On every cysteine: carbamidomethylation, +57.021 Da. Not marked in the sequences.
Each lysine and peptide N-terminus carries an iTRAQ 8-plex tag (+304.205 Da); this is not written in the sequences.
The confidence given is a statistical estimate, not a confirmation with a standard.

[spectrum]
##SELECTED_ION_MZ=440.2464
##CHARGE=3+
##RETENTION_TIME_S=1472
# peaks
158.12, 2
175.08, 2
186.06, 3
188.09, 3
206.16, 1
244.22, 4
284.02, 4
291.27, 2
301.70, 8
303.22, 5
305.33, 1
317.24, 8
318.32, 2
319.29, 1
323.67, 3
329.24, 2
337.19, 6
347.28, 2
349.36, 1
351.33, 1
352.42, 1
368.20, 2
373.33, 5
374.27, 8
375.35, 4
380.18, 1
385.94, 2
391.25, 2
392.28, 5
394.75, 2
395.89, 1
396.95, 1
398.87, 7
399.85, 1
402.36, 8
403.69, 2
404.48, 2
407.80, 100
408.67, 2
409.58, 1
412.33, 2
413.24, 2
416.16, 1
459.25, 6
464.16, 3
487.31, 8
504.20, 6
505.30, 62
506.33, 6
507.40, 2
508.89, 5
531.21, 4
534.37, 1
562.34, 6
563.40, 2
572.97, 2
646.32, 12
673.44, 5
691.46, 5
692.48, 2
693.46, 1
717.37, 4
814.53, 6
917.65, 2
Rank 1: SLPADEVQR [99%]
Elemental formula: C49[13C]7H95N16[15N]O19
Mass error: -1.6 ppm
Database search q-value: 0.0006
Order not fixed by the main ion series: none
Fragment ions: 407.80 y7++, 505.30 b2+, 646.32 y5+, 402.36 y3+, 487.31 b2-H2O+, 506.33 b2+ 13C, 814.53 y7+, 337.19 b4++, 459.25 b6++, 303.22 y2+, 508.89 b7++, 673.44 b4+, 392.28 b1+, 717.37 y6+, 531.21 y4+, 323.67 y5++, 175.08 y1+, 158.12 y1-NH3+

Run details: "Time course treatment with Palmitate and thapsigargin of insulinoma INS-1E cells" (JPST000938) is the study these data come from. Species: Rattus rattus. Experimental condition: material: INS-1E insulinoma cells; strain: INS-1E. Proteins were proteolysed with trypsin. These are CID spectra acquired on LTQ Orbitrap Velos. MS2 resolution: low (0.5 m/z tolerance).